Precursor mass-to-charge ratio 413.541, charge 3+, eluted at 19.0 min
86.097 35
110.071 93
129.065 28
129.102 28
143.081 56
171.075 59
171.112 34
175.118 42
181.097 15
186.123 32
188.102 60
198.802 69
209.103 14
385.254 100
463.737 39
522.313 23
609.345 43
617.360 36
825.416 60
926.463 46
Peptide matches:
1. NTPTSESHPLR	99%
Modifications: none | Intensity explained: 59% | Bonds covered: 6 of 10 | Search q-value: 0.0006 | From protein: Receptor-type tyrosine-protein phosphatase eta (PTPRJ, A0A3Q1M6K1) | Location: 1235-1245 | Order not shown by the fragments: N1-P3, S5-E6, P9-L10
Fragment matches:
86.097 35 immonium L/I
110.071 93 immonium H
129.065 28 ?
129.102 28 ?
143.081 56 ?
171.075 59 ?
171.112 34 ?
175.118 42 y1
181.097 15 ?
186.123 32 ?
188.102 60 a2
198.802 69 ?
209.103 14 ?
385.254 100 y3
463.737 39 y8^2+
522.313 23 y4
609.345 43 y5
617.360 36 ?
825.416 60 y7
926.463 46 y8

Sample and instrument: Sample source (organism): Bos taurus. The sample: strain: TBL20 (BL20 infected with Theileria annulata Hissar); material: extracellular vesicles from culture supernatant; treatment: Theileria annulata infection; time: 12 hours conditioning; medium: RPMI with 20% EV-depleted fetal calf serum; extract: ultracentrifugation EV pellet, tryptic digest. The proteins were cleaved with trypsin. The measurements were made on Q Exactive.